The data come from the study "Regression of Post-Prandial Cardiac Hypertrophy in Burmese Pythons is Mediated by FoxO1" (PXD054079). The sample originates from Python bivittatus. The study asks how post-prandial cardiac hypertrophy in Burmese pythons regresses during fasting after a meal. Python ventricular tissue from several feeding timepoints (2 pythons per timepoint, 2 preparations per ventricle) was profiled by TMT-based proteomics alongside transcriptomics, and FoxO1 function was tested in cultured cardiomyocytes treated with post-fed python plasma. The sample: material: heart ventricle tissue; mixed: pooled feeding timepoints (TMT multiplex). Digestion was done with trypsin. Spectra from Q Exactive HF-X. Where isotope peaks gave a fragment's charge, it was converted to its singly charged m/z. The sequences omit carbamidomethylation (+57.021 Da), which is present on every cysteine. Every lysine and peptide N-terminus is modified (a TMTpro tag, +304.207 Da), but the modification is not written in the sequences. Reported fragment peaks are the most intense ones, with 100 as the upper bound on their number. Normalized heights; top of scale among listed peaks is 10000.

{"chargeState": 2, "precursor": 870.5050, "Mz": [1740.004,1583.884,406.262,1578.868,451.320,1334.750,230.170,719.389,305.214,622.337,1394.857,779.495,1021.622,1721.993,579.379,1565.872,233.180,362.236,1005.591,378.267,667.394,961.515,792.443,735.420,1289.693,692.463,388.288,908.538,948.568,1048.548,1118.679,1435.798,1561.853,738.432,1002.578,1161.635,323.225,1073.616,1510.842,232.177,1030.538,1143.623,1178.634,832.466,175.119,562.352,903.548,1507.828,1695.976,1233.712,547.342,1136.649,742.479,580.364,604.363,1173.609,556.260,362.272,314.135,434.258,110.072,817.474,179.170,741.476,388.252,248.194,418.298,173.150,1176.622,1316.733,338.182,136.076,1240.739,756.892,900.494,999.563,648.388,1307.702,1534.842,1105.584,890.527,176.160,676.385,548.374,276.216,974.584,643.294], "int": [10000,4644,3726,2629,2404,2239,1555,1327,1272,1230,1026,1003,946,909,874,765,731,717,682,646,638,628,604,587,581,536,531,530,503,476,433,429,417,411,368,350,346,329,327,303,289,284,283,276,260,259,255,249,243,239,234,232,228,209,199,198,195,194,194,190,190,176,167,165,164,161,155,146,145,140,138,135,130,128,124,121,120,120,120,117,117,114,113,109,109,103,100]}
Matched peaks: 1740.004 p, 406.262 b1, 451.320 y1, 1334.750 y10, 305.214 cleaved tag, 622.337 b3, 1005.591 y7, 378.267 a1, 667.394 y3, 792.443 b5, 735.420 b4, 1289.693 b10, 948.568 y6, 1118.679 y8, 738.432 y4, 1002.578 b7, 1073.616 b8, 562.352 y2-H2O, 1233.712 y9, 580.364 y2, 1316.733 y10-H2O, 974.584 a7
Best candidate: TTDLGPLASEK
P(correct): 99%
Modifications: only the fixed ones | Formula: C64[13C]14H132N14[15N]4O25 | Theoretical neutral mass: 1738.9962 Da | Intensity explained: 48% | Bond coverage: 9 of 10 | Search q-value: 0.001 | Protein match: Aldehyde dehydrogenase family 16 member A1 isoform X3 (ALDH16A1, A0A9F2W8E6) | Protein's organism: Python bivittatus | Precursor neutral mass: 1738.995 Da | Order not shown by the fragments: P6-L7
Further peaks fit a co-eluting peptide: TPTDLESLQK, 2+, precursor 870.51. Ions: 579.379 y2, 604.363 b3, 692.463 y3, 719.389 b4, 779.495 y4, 908.538 y5, 961.515 b6, 1021.622 y6, 1048.548 b7, 1136.649 y7, 1161.635 b8